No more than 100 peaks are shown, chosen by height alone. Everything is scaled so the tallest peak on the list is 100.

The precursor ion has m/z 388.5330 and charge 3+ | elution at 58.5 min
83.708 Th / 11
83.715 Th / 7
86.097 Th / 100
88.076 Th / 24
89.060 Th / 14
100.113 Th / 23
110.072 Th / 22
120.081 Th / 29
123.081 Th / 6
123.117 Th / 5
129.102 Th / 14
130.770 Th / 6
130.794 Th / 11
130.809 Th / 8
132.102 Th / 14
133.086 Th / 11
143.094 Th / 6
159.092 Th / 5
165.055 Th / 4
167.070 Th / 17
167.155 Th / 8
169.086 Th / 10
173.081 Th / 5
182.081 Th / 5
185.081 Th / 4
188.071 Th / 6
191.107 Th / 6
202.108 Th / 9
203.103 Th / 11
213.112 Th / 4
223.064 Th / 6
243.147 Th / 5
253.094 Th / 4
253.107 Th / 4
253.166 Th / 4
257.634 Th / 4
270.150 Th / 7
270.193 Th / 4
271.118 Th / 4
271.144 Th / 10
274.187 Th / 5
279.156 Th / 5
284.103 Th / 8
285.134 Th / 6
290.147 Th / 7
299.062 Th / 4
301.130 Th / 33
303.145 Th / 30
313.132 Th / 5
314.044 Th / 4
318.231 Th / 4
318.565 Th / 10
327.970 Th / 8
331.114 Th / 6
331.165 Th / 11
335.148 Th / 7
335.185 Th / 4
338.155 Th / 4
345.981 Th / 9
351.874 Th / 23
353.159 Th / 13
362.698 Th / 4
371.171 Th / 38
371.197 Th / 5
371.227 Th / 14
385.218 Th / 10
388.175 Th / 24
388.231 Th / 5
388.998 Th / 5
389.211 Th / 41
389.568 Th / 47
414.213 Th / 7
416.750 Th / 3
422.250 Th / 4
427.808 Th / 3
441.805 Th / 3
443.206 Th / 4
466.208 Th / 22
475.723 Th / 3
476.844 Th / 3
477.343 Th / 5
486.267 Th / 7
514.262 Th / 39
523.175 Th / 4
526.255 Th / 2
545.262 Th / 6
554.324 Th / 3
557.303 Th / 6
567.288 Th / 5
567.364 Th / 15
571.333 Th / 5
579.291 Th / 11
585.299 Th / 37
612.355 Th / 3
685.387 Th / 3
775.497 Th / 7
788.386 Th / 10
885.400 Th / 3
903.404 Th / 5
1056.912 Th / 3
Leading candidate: IRDEAIYHF
ID confidence: 99%
Mods: none
Molecular formula: C54H78N14O15
Explained intensity: 32%
Cleavages seen: 6 of 8
Source protein: Complex I intermediate-associated protein 30, mitochondrial (NDUFAF1, Q9Y375)
Protein positions: 86-94
Order not shown by the fragments: I1-R2, H8-F9
Marked peaks:
mz,ion
86.097,imm(L/I)
514.262,b4+
585.299,b5+
303.145,y2+
120.081,imm(F)
110.072,imm(H)
466.208,y3+
579.291,y4+
385.218,b3+
486.267,a4+
414.213,int(IYH)
290.147,y4++
285.134,y2-H2O+
557.303,a5+
567.288,b5-H2O+
253.166,b2-NH3+
257.634,b4++
270.193,b2+

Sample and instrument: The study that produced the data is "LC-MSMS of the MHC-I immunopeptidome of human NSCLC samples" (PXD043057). The sample derives from Homo sapiens. Experimental condition: material: lung tumor tissue; clinical group: non-small cell lung carcinoma; extract: MHC class I immunoprecipitation (W6/32), eluted peptides. Note that the peptides were measured with no protease digestion. Tandem mass spectra were obtained on orbitrap.